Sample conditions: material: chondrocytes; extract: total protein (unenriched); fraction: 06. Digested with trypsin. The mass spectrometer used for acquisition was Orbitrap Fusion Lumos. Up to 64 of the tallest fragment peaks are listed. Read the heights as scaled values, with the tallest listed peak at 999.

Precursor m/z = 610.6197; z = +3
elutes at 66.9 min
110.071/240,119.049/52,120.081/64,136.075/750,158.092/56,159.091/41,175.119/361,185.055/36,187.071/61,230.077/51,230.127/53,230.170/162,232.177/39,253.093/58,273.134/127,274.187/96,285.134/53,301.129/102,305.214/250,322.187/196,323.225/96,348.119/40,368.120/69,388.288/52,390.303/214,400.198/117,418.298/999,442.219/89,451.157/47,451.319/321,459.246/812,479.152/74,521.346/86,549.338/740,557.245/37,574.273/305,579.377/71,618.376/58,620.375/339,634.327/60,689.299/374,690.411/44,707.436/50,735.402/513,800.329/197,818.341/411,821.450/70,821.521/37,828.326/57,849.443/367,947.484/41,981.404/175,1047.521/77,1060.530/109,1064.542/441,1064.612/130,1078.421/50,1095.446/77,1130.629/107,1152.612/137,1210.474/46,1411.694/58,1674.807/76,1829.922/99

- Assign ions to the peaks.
  y_1 +R (175.119), y_2 +F (322.187), y_3 +H (459.246), y_3²⁺ (230.127), y_4 +D (574.273), y_5 +D (689.299), y_6 +E (818.341), y_7 +Y (981.404), y_8 +N (1095.446), y_9 +D (1210.474), b_1 +[+304.2071]-L (418.298), b_2 +M (549.338), b_3 +A (620.375), b_4 +D (735.402), b_5 +N (849.443), y_1-NH3 (158.092), y_3-NH3 (442.219), y_4-NH3 (557.245), y_6-H2O (800.329), y_8-NH3 (1078.421), a_1 (390.303), a_2 (521.346), a_5 (821.450), int. AD (187.071), int. DN (230.077), int. DH (253.093), int. HF (285.134), int. DDH (368.120), Imm-H (110.071), Imm-F (120.081), Imm-Y (136.075), whole tag (305.214)

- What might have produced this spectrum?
  [+304.2071]-LMADNYEDDHFR (prob. 99%)

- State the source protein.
  ELKS/Rab6-interacting/CAST family member 1 (Erc1, Q99MI1), residues 986 to 997.

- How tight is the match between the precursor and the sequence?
  -0.1 ppm, based on a calculated m/z of 610.6198.